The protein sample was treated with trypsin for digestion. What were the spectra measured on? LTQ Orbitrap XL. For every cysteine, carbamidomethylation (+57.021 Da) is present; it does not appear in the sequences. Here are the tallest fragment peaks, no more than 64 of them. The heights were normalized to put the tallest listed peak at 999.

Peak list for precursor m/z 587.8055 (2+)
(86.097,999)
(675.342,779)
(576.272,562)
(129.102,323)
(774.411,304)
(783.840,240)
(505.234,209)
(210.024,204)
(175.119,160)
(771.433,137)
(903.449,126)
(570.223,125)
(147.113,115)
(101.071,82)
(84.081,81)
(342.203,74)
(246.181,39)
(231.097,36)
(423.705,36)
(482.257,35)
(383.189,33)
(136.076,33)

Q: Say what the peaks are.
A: 175.119 = y1, 505.234 = y4, 576.272 = y5, 675.342 = y6, 774.411 = y7, 903.449 = y8, 383.189 = b4-H2O, 482.257 = b5-H2O, 231.097 = int(TE), 86.097 = immonium L/I, 101.071 = immonium Q

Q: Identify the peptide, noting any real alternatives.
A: {"LGTEVVASQDR": 0.99}

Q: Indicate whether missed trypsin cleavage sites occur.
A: No, none.

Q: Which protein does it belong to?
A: Probable malate:quinone oxidoreductase (mqo_3, A0A0P7C2Y4), residues 434 to 444 (other genes whose proteins hold it: 2).

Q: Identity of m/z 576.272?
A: Peak m/z 576.272 -> y5: the last 5 residues (ASQDR), charge 1+.